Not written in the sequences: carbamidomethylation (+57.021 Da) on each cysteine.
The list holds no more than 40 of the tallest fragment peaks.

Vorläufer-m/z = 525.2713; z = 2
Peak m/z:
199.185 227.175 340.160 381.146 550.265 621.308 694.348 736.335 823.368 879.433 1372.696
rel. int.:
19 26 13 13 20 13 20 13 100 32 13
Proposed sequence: ILSDAFNGGR [very likely]
Modified residues: none
Backbone bonds with an ion: 3 of 9
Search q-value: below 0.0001
Source protein: Sodium-coupled monocarboxylate transporter 1 (Slc5a8, Q8BYF6)
Position in protein: 217-226
Residues the ladder does not order: A5-R10
Matched peaks: y6 at 621.31, y7 +D at 736.34, y8 +S at 823.37, b2 +IL at 227.18

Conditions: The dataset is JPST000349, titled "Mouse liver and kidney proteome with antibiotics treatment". Sample organism: Mus musculus. The sample: material: kidney. Protease for the digest: trypsin. Spectra from TripleTOF 5600.